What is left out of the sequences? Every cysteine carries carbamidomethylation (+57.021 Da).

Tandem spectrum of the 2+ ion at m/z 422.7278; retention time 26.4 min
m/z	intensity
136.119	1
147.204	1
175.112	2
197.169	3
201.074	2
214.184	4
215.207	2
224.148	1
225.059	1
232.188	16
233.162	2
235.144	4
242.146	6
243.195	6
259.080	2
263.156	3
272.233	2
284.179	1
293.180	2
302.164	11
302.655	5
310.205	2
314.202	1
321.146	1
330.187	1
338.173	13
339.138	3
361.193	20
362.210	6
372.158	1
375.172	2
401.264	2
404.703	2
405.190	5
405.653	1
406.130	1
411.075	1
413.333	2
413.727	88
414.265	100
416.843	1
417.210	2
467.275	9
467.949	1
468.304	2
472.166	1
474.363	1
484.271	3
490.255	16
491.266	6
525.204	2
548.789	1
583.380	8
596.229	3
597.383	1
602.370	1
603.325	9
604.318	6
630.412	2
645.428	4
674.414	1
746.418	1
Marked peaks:
175.11 y1
224.15 b2-H2O
242.15 b2
302.16 y5++
361.19 y3
413.73 precursor-H2O++
484.27 b4
603.33 y5
604.32 y5 isotope
First choice: QILEEGR, 85%
Mods: none
Monoisotopic mass: 843.4450 Da
Error: -4.7 ppm
Backbone bonds with an ion: 3 of 6
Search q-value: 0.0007
Protein: TolA protein (AB1Y20_022937, A0AB34JES2)
Organism: Prymnesium parvum
Observed mass: 843.441 Da
Residues the ladder does not order: Q1-I2, L3-E4, E5-G6

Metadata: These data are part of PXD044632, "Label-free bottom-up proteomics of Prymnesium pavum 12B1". Species sampled: Prymnesium parvum. The proteins had been digested by trypsin. MS2 spectra: CID, acquired on Orbitrap Fusion.